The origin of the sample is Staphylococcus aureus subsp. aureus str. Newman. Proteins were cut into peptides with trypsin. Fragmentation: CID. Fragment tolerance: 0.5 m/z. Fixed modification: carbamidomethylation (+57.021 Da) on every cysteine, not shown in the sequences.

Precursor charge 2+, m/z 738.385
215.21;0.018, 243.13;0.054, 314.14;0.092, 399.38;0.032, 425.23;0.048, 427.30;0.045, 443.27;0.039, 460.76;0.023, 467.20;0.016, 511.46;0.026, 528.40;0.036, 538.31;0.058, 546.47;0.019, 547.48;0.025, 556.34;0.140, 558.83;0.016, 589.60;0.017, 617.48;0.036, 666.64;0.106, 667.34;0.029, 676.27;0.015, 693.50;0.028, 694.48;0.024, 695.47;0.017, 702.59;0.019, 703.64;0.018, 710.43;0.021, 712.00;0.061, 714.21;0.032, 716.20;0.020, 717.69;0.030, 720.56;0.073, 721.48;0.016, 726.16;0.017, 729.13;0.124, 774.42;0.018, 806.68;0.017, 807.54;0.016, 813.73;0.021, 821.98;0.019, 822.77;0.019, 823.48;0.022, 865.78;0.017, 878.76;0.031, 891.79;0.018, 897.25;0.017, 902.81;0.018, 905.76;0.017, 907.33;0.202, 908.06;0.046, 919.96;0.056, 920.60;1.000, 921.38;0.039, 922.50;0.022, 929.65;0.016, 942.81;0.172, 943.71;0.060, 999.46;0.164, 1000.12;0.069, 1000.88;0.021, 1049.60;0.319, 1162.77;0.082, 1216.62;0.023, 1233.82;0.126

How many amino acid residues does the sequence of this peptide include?
The peptide is 13 residues long.

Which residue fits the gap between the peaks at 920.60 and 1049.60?
The gap comes to 129.00. The residue that fits is glutamate (E), residue mass 129.04.

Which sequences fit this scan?
LEALEPFESAEIK
How sure: 99%
Close rivals: n/a

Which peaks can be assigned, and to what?
920.60 [y8], 1049.60 [y9], 556.34 [b5], 1233.82 [y11], 729.13 [p-H2O^2], 314.14 [b3], 1162.77 [y10], 538.31 [b5-H2O], 243.13 [b2], 427.30 [b4], 443.27 [y4-NH3], 528.40 [a5], 617.48 [y11^2], 399.38 [a4], 547.48 [y5], 460.76 [y8^2], 823.48 [y7]

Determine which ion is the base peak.
m/z 920.60 is assigned as y8, that is, the last 8 residues (PFESAEIK), charge 1+.

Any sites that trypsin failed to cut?
It has none.